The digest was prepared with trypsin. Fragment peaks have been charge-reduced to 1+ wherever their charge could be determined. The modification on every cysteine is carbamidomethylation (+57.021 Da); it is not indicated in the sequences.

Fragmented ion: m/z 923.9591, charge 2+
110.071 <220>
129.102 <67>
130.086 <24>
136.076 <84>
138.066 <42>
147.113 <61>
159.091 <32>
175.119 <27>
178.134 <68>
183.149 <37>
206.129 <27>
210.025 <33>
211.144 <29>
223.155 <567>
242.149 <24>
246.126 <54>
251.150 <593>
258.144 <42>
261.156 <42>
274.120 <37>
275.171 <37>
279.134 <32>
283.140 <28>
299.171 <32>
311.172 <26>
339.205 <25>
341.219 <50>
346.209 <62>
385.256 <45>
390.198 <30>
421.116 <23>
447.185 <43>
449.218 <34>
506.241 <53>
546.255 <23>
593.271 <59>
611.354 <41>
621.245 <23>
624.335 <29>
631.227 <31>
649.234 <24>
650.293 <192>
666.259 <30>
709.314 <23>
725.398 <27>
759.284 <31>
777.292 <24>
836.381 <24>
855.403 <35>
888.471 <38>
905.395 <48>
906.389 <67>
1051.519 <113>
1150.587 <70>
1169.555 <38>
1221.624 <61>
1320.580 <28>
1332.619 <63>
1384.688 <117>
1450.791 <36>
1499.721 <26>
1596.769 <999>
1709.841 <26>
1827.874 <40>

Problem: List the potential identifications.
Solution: HLPDYAVYYNPEPLR (firm)

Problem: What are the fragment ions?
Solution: 175.12 = y1, 385.26 = y3, 611.35 = y5, 725.40 = y6, 1051.52 = y8, 1150.59 = y9, 1221.62 = y10, 1384.69 = y11, 1499.72 = y12, 1596.77 = y13, 1709.84 = y14, 251.15 = b2, 223.16 = a2, 183.15 = internal-LP-CO, 211.14 = internal-LP, 447.19 = internal-PDYA, 546.26 = internal-PDYAV, 709.31 = internal-PDYAVY, 110.07 = imm(H), 136.08 = imm(Y)